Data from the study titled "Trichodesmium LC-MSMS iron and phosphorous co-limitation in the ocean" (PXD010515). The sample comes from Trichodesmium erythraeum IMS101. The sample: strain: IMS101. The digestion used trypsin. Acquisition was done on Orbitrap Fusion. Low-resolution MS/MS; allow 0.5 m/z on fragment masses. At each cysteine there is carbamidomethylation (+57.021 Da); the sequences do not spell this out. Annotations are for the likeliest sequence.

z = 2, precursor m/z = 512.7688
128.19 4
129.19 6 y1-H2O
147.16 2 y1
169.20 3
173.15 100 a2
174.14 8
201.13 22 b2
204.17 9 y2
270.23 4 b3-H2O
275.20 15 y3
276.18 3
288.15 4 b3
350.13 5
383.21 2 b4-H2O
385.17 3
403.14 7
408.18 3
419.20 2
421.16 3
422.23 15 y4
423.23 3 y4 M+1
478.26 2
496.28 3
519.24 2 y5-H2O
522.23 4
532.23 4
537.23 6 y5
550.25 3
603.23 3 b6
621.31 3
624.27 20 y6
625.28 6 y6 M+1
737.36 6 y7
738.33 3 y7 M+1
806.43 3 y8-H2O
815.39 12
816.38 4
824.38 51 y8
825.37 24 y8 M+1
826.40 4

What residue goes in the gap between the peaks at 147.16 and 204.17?
That is a gap of 57.01, so it matches glycine (G) (residue mass 57.02).

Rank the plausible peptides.
TVSLSDFAGK
ID confidence: 0.99

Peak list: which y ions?
y1, y2, y3, y4, y5, y6, y7 and y8.

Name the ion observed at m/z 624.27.
m/z 624.27, ion y6, the last 6 residues (SDFAGK), charge 1+.

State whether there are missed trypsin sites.
No missed sites.

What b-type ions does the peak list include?
b2, b3 and b6.